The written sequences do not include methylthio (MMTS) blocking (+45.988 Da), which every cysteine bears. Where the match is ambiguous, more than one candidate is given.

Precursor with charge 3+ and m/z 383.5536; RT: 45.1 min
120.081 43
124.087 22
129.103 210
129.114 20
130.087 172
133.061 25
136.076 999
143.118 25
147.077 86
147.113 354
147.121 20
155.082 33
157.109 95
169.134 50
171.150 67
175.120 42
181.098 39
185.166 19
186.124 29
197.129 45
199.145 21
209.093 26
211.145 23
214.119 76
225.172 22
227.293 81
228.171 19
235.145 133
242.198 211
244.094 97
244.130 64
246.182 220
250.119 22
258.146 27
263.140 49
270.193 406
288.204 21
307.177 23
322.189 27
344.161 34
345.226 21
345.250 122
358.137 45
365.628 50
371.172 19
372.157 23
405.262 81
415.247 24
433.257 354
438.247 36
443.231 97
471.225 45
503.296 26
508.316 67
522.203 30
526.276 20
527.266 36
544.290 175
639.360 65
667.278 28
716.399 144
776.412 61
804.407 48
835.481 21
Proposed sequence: RLYQ[Ammonia-loss]PYVVK
ID confidence: 0.75
Measured neutral mass: 1147.639 Da
What each peak is: 147.113 y(1) | 246.182 y(2) | 345.250 y(3) | 508.316 y(4) | 716.399 y(6) | 270.193 b(2) | 433.257 b(3) | 544.290 b(4) | 804.407 b(6) | 129.103 y(1)-H2O | 130.087 y(1)-NH3 | 228.171 y(2)-H2O | 415.247 b(3)-H2O | 526.276 b(4)-H2O | 527.266 b(4)-NH3 | 443.231 b(7)-H2O++ | 129.114 a(1) | 242.198 a(2) | 405.262 a(3) | 776.412 a(6) | 171.150 int. VV-CO | 181.098 int. Q[Ammonia-loss]P-CO | 199.145 int. VV | 209.093 int. Q[Ammonia-loss]P | 235.145 int. YV-CO | 263.140 int. YV | 372.157 int. YQ[Ammonia-loss]P | 471.225 int. Q[Ammonia-loss]PYV | 136.076 immonium Y

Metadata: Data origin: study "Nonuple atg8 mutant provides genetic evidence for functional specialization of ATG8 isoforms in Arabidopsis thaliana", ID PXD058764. The biological source of the sample is Arabidopsis thaliana. Sample conditions: strain: Col-0; material: seedlings, 7-day-old; extract: streptavidin pull-down of biotinylated proteins, on-bead trypsin digest. Proteins were digested with trypsin. Instrument: Orbitrap Exploris 480 (fragmentation by HCD).